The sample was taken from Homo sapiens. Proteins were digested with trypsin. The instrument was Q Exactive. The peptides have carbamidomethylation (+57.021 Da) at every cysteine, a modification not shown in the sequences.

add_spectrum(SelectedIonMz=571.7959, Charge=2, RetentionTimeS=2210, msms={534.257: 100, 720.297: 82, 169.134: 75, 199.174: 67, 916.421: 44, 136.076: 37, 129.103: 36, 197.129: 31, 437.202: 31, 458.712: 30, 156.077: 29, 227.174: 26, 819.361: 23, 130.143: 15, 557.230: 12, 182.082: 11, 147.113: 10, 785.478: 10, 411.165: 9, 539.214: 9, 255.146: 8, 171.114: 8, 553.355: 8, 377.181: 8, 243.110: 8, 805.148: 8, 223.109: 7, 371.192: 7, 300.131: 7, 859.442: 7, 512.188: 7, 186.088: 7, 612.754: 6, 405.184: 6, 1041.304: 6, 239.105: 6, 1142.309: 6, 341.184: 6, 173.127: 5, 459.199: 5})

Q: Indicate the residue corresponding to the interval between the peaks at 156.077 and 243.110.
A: Gap of 87.033 observed, consistent with residue mass 87.032 for serine (S).

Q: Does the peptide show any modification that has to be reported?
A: None to report.

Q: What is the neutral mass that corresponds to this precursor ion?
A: Neutral mass = 2 × (m/z − 1.00728) = 1141.577 Da.

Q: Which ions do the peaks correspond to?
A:
mz,ion
136.076,imm(Y)
156.077,y1
227.174,b2
243.110,y2
300.131,y3
411.165,y4-NH3
458.712,y8^2
539.214,y5-H2O
557.230,y5
720.297,y6
819.361,y7
916.421,y8

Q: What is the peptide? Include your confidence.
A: ILPVYEQGSH
Match confidence: very strong, 99%